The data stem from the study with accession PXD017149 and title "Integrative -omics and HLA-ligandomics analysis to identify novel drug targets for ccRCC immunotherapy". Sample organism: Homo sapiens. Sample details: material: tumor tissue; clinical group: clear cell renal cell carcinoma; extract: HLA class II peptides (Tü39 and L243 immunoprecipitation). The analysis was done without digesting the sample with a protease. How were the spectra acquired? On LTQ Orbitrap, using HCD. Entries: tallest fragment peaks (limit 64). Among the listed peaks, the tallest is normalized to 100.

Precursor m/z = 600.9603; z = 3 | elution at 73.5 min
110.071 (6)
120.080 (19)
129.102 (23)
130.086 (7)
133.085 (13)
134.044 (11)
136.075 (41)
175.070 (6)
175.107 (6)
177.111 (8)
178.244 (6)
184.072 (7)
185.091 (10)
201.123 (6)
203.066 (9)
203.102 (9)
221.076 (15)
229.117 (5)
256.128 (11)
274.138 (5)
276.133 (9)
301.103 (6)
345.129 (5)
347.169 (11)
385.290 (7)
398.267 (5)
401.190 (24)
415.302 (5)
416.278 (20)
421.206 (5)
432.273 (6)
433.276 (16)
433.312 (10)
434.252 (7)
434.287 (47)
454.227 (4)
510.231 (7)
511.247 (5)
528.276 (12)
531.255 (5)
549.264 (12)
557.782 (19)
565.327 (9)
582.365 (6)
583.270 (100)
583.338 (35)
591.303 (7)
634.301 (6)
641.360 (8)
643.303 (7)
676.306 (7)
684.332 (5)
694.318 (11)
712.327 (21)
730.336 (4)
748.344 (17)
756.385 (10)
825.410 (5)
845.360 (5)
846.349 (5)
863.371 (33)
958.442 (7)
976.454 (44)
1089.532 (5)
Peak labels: y1 +D 134.04; y2 +S 221.08; y6 634.30; y7 +N 748.34; y8 +D 863.37; y9 +I 976.45; y10 +I 1089.53; b2 +TT 203.10; b3 +A 274.14; b4 +F 421.21; b5 +Q 549.26; b6 +Y 712.33; b7 +I 825.41; y2-H2O 203.07; y7-H2O 730.34; y8-H2O 845.36; y8-NH3 846.35; y9-H2O 958.44; b2-H2O 185.09; b3-H2O 256.13; b5-H2O 531.26; b6-H2O 694.32; a2 175.11; a6 684.33; internal-AFQ 347.17; internal-AFQY 510.23; imm. F 120.08; imm. Y 136.08
Proposed peptides:
1) TTAFQYIIDNKGIDSD [99%]
Monoisotopic mass: 1799.8578 Da | Error: +0.7 ppm | Intensity explained: 42% | Bond coverage: 11 of 15 | Protein match: Cathepsin S (CTSS, P25774) | Order not fixed by the main ion series: K11-D14